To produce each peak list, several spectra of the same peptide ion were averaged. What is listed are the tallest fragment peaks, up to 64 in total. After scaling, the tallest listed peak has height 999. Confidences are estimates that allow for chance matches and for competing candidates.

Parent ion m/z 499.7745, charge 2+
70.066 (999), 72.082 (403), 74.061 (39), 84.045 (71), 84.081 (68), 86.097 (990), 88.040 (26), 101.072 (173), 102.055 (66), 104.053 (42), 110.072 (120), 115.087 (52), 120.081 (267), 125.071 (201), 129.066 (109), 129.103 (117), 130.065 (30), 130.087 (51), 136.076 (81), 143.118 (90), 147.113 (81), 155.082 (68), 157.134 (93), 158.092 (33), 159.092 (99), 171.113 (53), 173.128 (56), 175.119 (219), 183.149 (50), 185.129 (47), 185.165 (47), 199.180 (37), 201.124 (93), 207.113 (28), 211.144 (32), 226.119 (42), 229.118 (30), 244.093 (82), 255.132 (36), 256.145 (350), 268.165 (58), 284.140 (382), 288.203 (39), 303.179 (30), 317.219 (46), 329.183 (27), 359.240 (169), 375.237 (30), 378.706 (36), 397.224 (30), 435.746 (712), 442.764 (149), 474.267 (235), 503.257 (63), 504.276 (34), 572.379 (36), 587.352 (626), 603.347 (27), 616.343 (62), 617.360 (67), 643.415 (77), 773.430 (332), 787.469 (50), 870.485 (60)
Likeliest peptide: GAPWLDALR (0.99)
Formula: C46H71N13O12; Calculated mass: 997.5345 Da; Share of listed intensity explained: 66%; From protein: Protein MalY (malY, P23256); Order not fixed by the main ion series: G1-A2
Annotated peaks:
immonium P 70.066
immonium L/I 86.097
immonium D 88.040
a(2) 101.072
b(2) 129.066
AL-CO internal 157.134
y(1)-NH3 158.092
immonium W 159.092
y(1) 175.119
AL internal 185.129
LD-CO internal 201.124
b(3) 226.119
LD internal 229.118
PW-CO internal 256.145
PW internal 284.140
y(2) 288.203
y(3) 359.240
y(6)-NH3++ 378.706
PWL internal 397.224
y(7)++ 435.746
y(4) 474.267
y(5) 587.352
y(6) 773.430
y(7) 870.485

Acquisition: The sample derives from Escherichia coli. Fragmentation by HCD.